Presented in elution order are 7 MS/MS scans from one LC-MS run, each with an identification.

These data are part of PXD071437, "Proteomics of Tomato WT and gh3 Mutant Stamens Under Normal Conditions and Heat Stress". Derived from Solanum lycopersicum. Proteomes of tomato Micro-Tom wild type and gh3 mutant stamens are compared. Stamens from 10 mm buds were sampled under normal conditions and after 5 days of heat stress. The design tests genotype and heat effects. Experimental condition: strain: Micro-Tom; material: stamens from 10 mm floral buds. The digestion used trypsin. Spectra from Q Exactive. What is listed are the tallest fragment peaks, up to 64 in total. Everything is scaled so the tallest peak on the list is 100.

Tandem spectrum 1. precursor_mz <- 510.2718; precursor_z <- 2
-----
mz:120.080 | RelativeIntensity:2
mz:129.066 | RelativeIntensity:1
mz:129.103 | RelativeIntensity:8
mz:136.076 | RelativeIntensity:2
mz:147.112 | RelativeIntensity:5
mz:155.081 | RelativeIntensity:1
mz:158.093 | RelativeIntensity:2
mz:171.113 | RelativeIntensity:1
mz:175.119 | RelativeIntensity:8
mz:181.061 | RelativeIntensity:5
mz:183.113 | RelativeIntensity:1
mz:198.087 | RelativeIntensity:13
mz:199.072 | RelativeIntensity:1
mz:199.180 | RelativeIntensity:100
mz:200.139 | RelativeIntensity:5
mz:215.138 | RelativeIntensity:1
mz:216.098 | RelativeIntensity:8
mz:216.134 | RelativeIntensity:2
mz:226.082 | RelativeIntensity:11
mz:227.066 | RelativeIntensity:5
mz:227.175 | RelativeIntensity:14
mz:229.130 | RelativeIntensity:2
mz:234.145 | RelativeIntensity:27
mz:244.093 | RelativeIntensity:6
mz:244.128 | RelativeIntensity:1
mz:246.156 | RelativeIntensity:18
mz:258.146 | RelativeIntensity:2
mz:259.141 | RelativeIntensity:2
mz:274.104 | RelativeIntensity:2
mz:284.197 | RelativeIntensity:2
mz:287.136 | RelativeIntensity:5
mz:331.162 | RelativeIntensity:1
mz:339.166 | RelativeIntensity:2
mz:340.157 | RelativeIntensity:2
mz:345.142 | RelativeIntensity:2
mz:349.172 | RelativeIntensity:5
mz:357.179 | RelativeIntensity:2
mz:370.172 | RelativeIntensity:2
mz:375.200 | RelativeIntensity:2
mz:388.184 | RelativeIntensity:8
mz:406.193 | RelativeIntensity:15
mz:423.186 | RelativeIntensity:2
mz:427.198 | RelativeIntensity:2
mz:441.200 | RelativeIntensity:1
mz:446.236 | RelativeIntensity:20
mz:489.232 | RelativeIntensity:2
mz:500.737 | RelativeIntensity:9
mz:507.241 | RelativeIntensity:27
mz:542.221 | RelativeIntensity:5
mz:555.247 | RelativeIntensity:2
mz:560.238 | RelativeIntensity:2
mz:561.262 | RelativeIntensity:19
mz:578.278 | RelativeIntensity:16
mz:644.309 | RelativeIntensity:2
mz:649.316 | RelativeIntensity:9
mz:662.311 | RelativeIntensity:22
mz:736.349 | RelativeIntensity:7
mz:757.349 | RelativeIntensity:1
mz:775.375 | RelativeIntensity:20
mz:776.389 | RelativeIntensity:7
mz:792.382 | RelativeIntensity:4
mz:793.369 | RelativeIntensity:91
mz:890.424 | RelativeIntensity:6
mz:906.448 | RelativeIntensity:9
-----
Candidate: LIGSAATGDSK, 99%
Ions assigned: [(147.112, "y1"), (234.145, "y2"), (349.172, "y3"), (406.193, "y4"), (507.241, "y5"), (578.278, "y6"), (649.316, "y7"), (736.349, "y8"), (793.369, "y9"), (906.448, "y10"), (227.175, "b2"), (284.197, "b3"), (129.103, "y1-H2O"), (216.134, "y2-H2O"), (331.162, "y3-H2O"), (388.184, "y4-H2O"), (489.232, "y5-H2O"), (199.180, "a2"), (171.113, "internal IG"), (198.087, "internal GSA-H2O"), (216.098, "internal GSA"), (244.128, "internal AAT"), (258.146, "internal IGS"), (274.104, "internal TGD"), (287.136, "internal GSAA"), (345.142, "internal ATGD")]
Further peaks fit a co-eluting peptide: QDLTDAEAR (2+), giving y1 175.119, b2 244.093, y2 246.156, b3 357.179, y3 375.200, y4 446.236, y5 561.262, y6 662.311, y8 890.424

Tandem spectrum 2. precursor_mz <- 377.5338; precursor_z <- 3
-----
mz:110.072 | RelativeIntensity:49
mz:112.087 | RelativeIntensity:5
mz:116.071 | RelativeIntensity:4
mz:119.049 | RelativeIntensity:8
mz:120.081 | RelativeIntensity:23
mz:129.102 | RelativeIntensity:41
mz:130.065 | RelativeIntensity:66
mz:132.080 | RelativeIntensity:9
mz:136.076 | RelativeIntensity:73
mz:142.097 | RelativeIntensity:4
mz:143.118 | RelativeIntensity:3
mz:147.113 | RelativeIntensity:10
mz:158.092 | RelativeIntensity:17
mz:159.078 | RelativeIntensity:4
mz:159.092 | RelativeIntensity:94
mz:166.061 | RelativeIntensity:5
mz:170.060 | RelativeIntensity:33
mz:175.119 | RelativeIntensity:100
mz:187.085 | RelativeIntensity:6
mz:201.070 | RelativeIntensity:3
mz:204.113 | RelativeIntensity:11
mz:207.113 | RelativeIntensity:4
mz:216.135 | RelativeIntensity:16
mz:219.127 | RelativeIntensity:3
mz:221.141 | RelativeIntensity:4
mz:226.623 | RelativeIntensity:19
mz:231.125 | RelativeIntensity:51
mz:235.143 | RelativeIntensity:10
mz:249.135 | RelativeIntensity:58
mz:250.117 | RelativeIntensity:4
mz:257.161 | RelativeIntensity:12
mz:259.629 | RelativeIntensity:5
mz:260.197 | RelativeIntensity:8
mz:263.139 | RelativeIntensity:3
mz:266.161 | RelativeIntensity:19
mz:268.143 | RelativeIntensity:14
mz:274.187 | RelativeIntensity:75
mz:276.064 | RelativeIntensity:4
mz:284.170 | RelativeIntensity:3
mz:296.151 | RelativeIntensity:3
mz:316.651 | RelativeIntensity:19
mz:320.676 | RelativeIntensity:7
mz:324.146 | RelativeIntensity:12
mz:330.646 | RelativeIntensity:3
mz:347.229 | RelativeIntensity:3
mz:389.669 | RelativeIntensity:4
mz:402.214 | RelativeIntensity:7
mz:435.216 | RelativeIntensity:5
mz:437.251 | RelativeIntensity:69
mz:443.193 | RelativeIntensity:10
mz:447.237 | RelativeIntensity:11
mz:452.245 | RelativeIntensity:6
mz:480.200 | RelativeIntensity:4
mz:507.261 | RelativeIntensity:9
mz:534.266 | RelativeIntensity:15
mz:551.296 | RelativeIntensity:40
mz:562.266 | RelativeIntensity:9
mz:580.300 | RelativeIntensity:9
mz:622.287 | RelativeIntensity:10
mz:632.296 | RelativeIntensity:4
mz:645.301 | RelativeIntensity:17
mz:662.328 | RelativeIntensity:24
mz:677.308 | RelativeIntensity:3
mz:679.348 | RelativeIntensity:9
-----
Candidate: KHWQNYVR, 99%
Ions assigned: [(175.119, "y1"), (274.187, "y2"), (437.251, "y3"), (219.127, "y3(2+)"), (551.296, "y4"), (679.348, "y5"), (266.161, "b2"), (452.245, "b3"), (226.623, "b3(2+)"), (580.300, "b4"), (158.092, "y1-NH3"), (257.161, "y2-NH3"), (534.266, "y4-NH3"), (662.328, "y5-NH3"), (249.135, "b2-NH3"), (435.216, "b3-NH3"), (677.308, "b5-NH3"), (235.143, "internal YV-CO"), (263.139, "internal YV"), (296.151, "internal HW-CO"), (324.146, "internal HW"), (110.072, "imm H"), (112.087, "imm R-NH3"), (136.076, "imm Y"), (159.092, "imm W")]

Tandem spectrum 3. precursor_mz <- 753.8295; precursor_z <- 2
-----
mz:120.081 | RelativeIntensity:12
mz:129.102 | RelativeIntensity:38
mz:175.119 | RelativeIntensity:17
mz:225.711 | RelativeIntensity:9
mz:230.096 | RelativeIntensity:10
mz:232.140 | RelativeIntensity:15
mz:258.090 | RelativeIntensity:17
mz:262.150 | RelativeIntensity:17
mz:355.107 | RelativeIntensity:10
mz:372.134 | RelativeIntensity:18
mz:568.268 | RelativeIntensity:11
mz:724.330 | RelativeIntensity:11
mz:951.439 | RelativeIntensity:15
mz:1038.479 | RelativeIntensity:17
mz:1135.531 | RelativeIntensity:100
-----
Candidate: C[Carbamidomethyl]PNPSC[Carbamidomethyl]GNLNFAR, 90%
Ions assigned: [(175.119, "y1"), (951.439, "y8"), (1038.479, "y9"), (1135.531, "y10"), (568.268, "y10(2+)"), (258.090, "b2"), (372.134, "b3"), (355.107, "b3-NH3"), (230.096, "a2"), (120.081, "imm F")]

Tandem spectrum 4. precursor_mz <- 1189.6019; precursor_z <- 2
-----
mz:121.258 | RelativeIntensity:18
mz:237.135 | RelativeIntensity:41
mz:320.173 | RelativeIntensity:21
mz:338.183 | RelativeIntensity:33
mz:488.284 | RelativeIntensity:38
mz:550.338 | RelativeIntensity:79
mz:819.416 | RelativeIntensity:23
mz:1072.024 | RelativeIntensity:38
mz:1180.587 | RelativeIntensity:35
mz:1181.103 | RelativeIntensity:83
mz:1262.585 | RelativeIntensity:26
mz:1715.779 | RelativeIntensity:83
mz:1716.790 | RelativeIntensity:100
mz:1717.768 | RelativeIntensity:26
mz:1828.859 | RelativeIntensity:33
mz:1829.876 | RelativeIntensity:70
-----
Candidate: VHTVLISTQHDETVTNDEIAR, 90%
Ions assigned: [(488.284, "y4"), (1262.585, "y11"), (1715.779, "y15"), (1828.859, "y16"), (237.135, "b2"), (338.183, "b3"), (550.338, "b5"), (320.173, "b3-H2O"), (1180.587, "precursor-H2O(2+)"), (1181.103, "precursor-NH3(2+)"), (1716.790, "y15+i"), (1829.876, "y16+i")]

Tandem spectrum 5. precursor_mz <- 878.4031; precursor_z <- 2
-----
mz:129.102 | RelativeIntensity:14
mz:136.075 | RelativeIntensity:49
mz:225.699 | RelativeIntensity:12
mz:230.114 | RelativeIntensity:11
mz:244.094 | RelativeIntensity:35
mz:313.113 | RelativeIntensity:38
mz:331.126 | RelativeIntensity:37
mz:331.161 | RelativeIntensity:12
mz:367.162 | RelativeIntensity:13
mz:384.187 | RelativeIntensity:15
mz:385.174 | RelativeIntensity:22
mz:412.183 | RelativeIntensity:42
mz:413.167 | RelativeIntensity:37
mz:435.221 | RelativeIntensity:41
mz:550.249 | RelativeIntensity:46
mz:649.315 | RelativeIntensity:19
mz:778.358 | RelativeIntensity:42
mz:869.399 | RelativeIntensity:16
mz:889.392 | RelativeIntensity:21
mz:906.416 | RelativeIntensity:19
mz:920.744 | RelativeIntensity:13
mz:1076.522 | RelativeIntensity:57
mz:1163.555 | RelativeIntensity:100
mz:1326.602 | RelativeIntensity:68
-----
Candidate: QDSVYSGLQEVDSNSK, 99%
Ions assigned: [(435.221, "y4"), (550.249, "y5"), (649.315, "y6"), (778.358, "y7"), (906.416, "y8"), (1076.522, "y10"), (1163.555, "y11"), (244.094, "b2"), (331.126, "b3"), (129.102, "y1-H2O"), (331.161, "y3-NH3"), (889.392, "y8-NH3"), (313.113, "b3-H2O"), (412.183, "b4-H2O"), (413.167, "b4-NH3"), (869.399, "precursor-H2O(2+)"), (136.075, "imm Y")]

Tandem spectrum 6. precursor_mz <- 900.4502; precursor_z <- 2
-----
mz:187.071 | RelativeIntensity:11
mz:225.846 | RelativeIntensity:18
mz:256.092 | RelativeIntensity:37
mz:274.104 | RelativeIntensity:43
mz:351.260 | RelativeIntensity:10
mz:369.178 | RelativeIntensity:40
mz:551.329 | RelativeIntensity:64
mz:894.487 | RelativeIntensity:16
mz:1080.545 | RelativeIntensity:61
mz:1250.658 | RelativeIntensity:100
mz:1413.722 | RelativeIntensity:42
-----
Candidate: DASLYGLGENTQPHGIK, 90%
Ions assigned: [(551.329, "y5"), (894.487, "y8"), (1080.545, "y10"), (1250.658, "y12"), (1413.722, "y13"), (187.071, "b2"), (274.104, "b3"), (256.092, "b3-H2O"), (369.178, "b4-H2O")]

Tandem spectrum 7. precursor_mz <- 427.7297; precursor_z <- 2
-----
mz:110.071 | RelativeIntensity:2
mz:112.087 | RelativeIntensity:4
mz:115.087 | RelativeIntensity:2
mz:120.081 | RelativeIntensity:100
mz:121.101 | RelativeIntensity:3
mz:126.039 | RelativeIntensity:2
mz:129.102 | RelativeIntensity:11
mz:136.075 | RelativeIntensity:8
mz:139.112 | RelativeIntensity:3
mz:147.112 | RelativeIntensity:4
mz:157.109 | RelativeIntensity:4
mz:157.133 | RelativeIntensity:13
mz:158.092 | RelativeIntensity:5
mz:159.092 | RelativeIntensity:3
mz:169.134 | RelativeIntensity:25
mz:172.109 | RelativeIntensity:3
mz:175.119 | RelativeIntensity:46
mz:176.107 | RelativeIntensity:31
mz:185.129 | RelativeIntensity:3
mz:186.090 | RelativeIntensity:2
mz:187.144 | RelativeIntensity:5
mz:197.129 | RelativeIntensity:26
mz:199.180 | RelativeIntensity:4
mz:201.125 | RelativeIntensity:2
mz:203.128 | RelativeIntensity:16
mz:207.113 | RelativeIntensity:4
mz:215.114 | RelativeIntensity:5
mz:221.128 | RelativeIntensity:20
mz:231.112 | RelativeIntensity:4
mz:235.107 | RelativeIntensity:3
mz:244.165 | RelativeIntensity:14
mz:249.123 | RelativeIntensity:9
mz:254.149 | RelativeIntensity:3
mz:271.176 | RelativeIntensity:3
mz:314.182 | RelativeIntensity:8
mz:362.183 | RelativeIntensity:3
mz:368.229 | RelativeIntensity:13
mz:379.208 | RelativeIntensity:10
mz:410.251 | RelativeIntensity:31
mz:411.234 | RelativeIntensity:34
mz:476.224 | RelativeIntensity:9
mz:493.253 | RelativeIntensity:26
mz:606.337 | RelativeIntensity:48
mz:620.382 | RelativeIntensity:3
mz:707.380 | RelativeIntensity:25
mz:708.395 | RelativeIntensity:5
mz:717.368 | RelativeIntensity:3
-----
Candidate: FTINGFR, 99%
Ions assigned: [(175.119, "y1"), (379.208, "y3"), (493.253, "y4"), (606.337, "y5"), (707.380, "y6"), (249.123, "b2"), (157.109, "y1-H2O"), (158.092, "y1-NH3"), (362.183, "y3-NH3"), (476.224, "y4-NH3"), (231.112, "b2-H2O"), (221.128, "a2"), (112.087, "imm R-NH3"), (120.081, "imm F")]